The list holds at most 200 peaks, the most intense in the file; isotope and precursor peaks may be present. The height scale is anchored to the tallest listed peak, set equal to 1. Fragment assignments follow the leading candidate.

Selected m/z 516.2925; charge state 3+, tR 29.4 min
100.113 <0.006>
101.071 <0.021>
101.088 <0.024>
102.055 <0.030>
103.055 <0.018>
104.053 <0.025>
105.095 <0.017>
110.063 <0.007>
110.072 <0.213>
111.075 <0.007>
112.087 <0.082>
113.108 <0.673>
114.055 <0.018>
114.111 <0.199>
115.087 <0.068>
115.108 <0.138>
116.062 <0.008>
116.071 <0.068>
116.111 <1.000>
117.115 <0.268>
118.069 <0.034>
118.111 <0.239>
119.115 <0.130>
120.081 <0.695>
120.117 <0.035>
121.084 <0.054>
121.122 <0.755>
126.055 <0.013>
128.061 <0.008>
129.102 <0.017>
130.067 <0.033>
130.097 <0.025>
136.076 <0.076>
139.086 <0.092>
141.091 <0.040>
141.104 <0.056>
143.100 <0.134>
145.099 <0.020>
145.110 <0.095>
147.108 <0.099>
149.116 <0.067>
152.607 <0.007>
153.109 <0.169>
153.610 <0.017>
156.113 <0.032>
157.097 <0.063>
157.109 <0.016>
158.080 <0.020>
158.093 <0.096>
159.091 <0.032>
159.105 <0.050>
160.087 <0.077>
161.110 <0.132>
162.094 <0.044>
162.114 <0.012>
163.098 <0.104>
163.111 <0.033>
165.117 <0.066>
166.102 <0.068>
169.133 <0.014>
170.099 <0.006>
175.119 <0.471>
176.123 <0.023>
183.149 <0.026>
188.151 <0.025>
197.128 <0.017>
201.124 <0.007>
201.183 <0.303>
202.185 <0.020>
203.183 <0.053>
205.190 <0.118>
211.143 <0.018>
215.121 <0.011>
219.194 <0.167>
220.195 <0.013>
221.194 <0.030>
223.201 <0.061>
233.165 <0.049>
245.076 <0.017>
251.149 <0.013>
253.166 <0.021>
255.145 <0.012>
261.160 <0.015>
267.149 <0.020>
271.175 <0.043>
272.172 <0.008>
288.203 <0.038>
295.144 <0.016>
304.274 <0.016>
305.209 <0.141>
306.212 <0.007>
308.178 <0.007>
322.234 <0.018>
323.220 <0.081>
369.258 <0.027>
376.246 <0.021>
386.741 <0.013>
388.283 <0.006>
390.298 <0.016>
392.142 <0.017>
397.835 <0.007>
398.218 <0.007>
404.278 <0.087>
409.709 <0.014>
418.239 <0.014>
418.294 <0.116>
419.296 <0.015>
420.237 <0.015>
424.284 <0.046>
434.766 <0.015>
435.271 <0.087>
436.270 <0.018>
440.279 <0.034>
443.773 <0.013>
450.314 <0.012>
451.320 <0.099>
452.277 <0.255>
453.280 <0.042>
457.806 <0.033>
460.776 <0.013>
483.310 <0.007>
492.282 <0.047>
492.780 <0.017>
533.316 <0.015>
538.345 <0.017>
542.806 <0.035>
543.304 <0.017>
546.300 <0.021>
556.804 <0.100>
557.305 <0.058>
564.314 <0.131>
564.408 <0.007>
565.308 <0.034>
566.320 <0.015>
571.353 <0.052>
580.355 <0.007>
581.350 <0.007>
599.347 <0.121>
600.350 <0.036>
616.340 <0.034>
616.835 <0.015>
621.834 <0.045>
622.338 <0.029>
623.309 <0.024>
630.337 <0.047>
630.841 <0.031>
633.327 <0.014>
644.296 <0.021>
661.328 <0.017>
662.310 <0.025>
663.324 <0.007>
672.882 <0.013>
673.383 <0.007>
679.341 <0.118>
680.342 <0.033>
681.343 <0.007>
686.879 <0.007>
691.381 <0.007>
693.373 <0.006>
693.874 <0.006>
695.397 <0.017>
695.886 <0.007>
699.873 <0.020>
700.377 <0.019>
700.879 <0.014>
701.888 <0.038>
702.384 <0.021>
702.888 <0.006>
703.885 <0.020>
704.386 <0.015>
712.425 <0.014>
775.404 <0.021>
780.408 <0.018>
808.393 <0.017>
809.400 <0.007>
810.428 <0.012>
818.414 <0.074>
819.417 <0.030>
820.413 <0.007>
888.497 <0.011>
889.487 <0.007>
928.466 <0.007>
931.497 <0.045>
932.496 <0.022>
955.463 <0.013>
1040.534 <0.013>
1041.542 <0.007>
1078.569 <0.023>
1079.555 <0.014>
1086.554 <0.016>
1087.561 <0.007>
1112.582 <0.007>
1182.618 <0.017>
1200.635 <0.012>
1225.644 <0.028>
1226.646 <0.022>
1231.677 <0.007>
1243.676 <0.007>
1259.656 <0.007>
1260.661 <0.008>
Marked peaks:
- 175.119: y1
- 288.203: y2
- 435.271: y3
- 564.314: y4
- 679.341: y5
- 452.277: b1
- 599.347: b2
- 712.425: b3
- 434.766: b4 2+
- 492.282: b5 2+
- 556.804: b6 2+
- 1259.656: b7
- 630.337: b7 2+
- 686.879: b8 2+
- 157.109: y1-H2O
- 158.093: y1-NH3
- 271.175: y2-NH3
- 418.239: y3-NH3
- 546.300: y4-H2O
- 661.328: y5-H2O
- 662.310: y5-NH3
- 818.414: y6-NH3
- 409.709: y6-NH3 2+
- 931.497: y7-NH3
- 1078.569: y8-NH3
- 424.284: a1
- 571.353: a2
- 1231.677: a7
- 392.142: int(DEF)
- 102.055: imm(E)
- 112.087: imm(R-NH3)
- 305.209: cleaved tag
- 113.108: reporter ion
- 114.111: reporter ion
- 115.108: reporter ion
- 116.111: reporter ion
- 117.115: reporter ion
- 118.111: reporter ion
- 119.115: reporter ion
- 120.117: reporter ion
- 121.122: reporter ion
- 176.123: y1 iso1
- 306.212: cleaved tag iso1
- 453.280: b1 iso1
- 492.780: b5 2+ iso1
- 557.305: b6 2+ iso1
- 600.350: b2 iso1
- 630.841: b7 2+ iso1
- 680.342: y5 iso1
- 681.343: y5 iso2
- 819.417: y6-NH3 iso1
- 932.496: y7-NH3 iso1
- 1260.661: b7 iso1
Candidates, best first:
* (+304.21)-FFIRDEFLR: 0.99
Modifications: an iTRAQ 8-plex tag on the N-terminus | Calculated mass: 1545.8611 Da | Intensity explained: 52% | Bond coverage: 8 of 8 | Order not fixed by the main ion series: none

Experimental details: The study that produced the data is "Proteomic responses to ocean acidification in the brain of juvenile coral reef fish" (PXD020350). The sample was obtained from Acanthochromis polyacanthus. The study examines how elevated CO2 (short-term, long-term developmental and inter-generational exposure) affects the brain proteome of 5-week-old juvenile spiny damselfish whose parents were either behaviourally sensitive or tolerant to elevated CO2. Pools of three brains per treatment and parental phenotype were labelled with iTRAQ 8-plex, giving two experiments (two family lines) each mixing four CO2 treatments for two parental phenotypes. Recorded for this sample: material: whole brain; time: juvenile, 5 weeks old; extract: protein, tryptic peptides, SCX fractionated; mixed channels: control and elevated CO2 (short-term, long-term, inter-generational) for sensitive and tolerant parental phenotypes. Peptides were produced with trypsin as the protease. Note that the instrument was Q Exactive HF.